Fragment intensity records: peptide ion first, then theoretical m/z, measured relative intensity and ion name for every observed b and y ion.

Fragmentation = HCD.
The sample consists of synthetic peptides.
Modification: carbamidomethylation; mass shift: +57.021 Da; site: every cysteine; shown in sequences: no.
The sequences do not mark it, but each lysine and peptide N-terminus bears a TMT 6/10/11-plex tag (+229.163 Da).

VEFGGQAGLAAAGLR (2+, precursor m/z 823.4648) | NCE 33
[175.119,57] "y1"
[288.203,3] "y2"
[329.239,93] "b1"
[345.224,9] "y3"
[416.262,11] "y4"
[458.281,100] "b2"
[487.299,10] "y5"
[558.336,12] "y6"
[605.350,27] "b3"
[662.371,15] "b4"
[671.420,3] "y7"
[719.393,11] "b5"
[728.441,17] "y8"
[799.478,19] "y9"
[847.451,20] "b6"
[918.488,14] "b7"
[927.537,7] "y10"
[975.510,23] "b8"
[984.559,11] "y11"
[1041.580,34] "y12"
[1088.594,13] "b9"
[1159.631,10] "b10"
[1188.648,37] "y13"
[1230.668,8] "b11"
[1301.705,6] "b12"
[1317.691,42] "y14"
[1358.727,4] "b13"
[1471.811,6] "b14"

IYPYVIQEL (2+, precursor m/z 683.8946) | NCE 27
[132.102,11] "y1"
[261.145,9] "y2"
[343.254,65] "b1"
[389.203,16] "y3"
[502.287,5] "y4"
[506.318,16] "b2"
[766.434,37] "b4"
[865.502,100] "b5"
[978.586,48] "b6"
[1106.645,15] "b7"
[1235.687,2] "b8"

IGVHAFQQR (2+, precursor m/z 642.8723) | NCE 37
[175.119,100] "y1"
[303.178,11] "y2"
[318.705,64] "b4 2+"
[343.254,45] "b1"
[354.224,59] "b5 2+"
[400.276,51] "b2"
[427.758,17] "b6 2+"
[431.236,14] "y3"
[491.787,19] "b7 2+"
[499.344,62] "b3"
[555.817,12] "b8 2+"
[578.305,30] "y4"
[636.403,49] "b4"
[649.342,31] "y5"
[707.440,34] "b5"
[786.401,54] "y6"
[854.509,18] "b6"
[885.469,14] "y7"
[942.490,93] "y8"
[982.567,14] "b7"
[1110.626,31] "b8"

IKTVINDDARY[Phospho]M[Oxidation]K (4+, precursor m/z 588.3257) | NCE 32
[343.254,2] "b1"
[350.760,4] "b2 2+"
[376.276,6] "y1"
[401.284,3] "b3 2+"
[450.818,10] "b4 2+"
[497.243,100] "y5 2+"
[507.360,8] "b5 2+"
[528.987,2] "b10 3+"
[554.757,12] "y6 2+"
[609.997,1] "b11 3+"
[621.895,25] "b7 2+"
[669.292,2] "y8 2+"
[670.016,2] "y12 3+"
[679.408,96] "b8 2+"
[714.927,2] "b9 2+"
[725.834,3] "y9 2+"
[766.341,1] "y3"

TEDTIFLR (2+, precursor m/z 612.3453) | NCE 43
[175.119,100] "y1"
[288.203,12] "y2"
[331.218,12] "b1"
[435.271,10] "y3"
[460.260,13] "b2"
[548.355,7] "y4"
[575.287,73] "b3"
[649.403,50] "y5"
[676.335,69] "b4"
[764.430,9] "y6"
[789.419,34] "b5"
[893.473,5] "y7"
[936.488,12] "b6"